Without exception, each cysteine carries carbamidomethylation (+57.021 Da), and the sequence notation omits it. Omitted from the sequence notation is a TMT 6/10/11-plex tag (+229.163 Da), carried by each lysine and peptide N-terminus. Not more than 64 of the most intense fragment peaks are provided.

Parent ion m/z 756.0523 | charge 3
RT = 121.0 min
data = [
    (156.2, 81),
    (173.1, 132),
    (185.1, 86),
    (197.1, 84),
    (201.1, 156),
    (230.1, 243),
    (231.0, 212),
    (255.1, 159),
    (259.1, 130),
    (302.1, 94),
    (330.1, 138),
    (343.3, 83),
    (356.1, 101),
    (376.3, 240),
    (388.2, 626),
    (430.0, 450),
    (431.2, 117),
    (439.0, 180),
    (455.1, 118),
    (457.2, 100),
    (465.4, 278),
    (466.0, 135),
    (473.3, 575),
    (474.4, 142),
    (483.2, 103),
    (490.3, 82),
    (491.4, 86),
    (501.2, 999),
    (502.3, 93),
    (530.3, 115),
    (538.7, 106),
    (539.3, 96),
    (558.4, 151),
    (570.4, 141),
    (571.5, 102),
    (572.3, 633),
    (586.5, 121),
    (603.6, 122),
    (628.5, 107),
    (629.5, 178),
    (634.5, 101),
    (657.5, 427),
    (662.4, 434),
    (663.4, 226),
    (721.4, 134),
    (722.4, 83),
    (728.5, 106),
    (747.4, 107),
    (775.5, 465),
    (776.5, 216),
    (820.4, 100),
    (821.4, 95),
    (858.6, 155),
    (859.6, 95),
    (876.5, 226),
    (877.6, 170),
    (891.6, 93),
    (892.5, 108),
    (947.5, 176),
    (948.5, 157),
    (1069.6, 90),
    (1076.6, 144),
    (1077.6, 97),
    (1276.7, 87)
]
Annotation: y1 at 156.2, y2 at 255.1, y3 at 356.1, b5++ at 388.2, y4 at 457.2, y5 at 558.4, b9++ at 603.6, b4 at 662.4, b4 isotope at 663.4, y6 at 721.4, b5 at 775.5, b5 isotope at 776.5, y7 at 820.4, b6-H2O at 858.6, b6-H2O isotope at 859.6, b6 at 876.5, y8 at 891.6, b7 at 947.5, b8 at 1076.6, b8 isotope at 1077.6, b10 at 1276.7
Assignment: DGPYITAEEAVAVYTTTVH
Chance of being right: 99%
Also possible: n/a
PTMs: only the fixed ones
Calculated mass: 2265.1368 Da
Error: -0.8 ppm
Intensity explained: 33%
From protein: Pre-mRNA-processing-splicing factor 8 (PRPF8, Q6P2Q9)
Location: 797-815
Species: Homo sapiens
Precursor neutral mass: 2265.135 Da
Order taken from the database: D1-Y4

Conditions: In terms of species, the sample is from Homo sapiens. Proteins were digested with trypsin. MS instrument: Orbitrap Fusion | fragmentation: HCD. The fragment scans are low resolution (about ±0.5 m/z).